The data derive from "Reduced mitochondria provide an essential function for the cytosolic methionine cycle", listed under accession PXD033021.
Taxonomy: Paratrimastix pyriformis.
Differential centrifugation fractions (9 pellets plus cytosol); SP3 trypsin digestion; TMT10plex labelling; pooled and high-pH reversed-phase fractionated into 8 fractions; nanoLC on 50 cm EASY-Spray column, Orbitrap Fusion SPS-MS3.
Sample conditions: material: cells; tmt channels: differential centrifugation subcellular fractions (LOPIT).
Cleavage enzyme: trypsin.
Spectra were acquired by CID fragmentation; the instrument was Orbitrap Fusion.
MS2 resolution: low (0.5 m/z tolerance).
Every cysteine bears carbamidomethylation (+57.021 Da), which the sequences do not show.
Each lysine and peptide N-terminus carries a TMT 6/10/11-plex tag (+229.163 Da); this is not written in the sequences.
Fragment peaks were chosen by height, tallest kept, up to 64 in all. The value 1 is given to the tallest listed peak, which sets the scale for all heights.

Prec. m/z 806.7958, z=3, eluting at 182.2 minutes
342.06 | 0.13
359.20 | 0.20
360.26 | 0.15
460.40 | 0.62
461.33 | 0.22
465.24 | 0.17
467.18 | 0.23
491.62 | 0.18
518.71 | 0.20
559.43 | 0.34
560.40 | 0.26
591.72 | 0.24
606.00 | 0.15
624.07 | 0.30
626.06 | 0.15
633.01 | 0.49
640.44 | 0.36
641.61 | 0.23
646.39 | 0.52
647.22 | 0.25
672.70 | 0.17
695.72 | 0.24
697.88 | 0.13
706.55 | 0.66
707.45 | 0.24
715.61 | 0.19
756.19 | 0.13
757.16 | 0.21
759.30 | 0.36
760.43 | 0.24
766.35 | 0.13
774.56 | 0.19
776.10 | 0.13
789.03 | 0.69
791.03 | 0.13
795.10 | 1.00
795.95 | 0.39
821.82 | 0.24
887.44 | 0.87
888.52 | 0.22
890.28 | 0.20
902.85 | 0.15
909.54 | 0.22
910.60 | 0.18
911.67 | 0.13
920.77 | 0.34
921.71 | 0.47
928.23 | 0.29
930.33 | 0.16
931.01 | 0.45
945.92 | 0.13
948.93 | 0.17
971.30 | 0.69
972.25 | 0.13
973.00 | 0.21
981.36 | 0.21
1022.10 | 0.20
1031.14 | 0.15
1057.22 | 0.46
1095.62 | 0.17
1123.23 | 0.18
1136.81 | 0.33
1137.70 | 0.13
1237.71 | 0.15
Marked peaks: 887.44 [b14^2] | 971.30 [b16-18^2] | 706.55 [b11-18^2] | 460.40 [y4] | 646.39 [y6] | 633.01 [b10-18^2] | 921.71 [b15-18^2] | 1057.22 [b18-18^2] | 931.01 [b15^2] | 640.44 [b4] | 759.30 [y7] | 559.43 [y5] | 1136.81 [y10] | 647.22 [y6 iso1] | 461.33 [y4 iso1] | 757.16 [b12-18^2] | 890.28 [y16^2] | 359.20 [y3] | 715.61 [b11^2] | 1237.71 [y11] | 1137.70 [y10 iso1] | 766.35 [b12^2]
Matches: {"ALLLPEDLSTFTELSVTALR": 0.99}
Monoisotopic mass: 2417.3620 Da; Matched intensity: 47%; Source protein: Cleavage and polyadenylation specificity factor 73 (PAPYR_7461, A0ABQ8UFM2); Specificity: one end was not made by the enzyme; Order taken from the database: A1-L4, P5-S9, A18-R20